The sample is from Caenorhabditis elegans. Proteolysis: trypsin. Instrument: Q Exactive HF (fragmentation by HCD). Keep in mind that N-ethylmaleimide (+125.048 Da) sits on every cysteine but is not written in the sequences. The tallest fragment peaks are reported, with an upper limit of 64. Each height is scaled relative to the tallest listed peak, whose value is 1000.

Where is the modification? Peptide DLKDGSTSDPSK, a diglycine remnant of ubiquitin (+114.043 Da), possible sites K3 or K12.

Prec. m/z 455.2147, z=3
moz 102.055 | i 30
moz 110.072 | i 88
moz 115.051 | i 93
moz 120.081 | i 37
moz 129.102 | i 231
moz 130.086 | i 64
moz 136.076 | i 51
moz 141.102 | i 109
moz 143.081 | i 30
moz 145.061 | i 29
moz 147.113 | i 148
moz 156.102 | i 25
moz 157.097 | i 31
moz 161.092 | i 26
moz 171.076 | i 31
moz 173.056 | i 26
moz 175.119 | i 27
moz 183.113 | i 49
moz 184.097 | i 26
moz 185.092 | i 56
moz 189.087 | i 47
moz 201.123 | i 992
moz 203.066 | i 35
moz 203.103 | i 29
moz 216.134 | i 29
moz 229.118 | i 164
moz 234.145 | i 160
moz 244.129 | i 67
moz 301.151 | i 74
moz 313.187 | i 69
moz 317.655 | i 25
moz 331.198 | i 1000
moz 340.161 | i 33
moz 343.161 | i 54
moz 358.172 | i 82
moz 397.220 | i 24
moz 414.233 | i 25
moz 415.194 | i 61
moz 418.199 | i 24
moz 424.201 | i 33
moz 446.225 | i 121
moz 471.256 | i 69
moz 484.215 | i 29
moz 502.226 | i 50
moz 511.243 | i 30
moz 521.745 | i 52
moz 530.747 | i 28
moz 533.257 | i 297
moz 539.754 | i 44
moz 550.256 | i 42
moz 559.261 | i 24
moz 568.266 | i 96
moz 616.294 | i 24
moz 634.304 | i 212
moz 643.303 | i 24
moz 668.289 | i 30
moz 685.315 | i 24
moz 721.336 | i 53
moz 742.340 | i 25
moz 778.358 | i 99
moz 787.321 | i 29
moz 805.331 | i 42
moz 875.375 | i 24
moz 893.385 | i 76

y3 at 331.198, y5 at 533.257 and y6 at 634.304 will fit K3 but will not fit K12. K3 is the modified position, so the peptide reads DLK[+114.0429]DGSTSDPSK.

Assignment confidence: firm
Ion assignments: y1-H2O 129.102, y1-NH3 130.086, int(GS) 145.061, y1 147.113, y3-H2O 2+ 157.097, int(ST-CO) 161.092, int(ST-H2O) 171.076, int(DG) 173.056, int(PS) 185.092, int(ST) 189.087, a2 201.123, int(SD) 203.066, y2-H2O 216.134, b2 229.118, y2 234.145, y3-H2O 313.187, y6 2+ 317.655, y3 331.198, int(K[+114.0429]D) 358.172, int(K[+114.0429]DG) 415.194, y4 446.225, b3 471.256, int(K[+114.0429]DGS) 502.226, y5 533.257, y10-H2O 2+ 559.261, y10 2+ 568.266, y6-H2O 616.294, y6 634.304, b5 643.303, y7 721.336, y8 778.358, y9-H2O 875.375, y9 893.385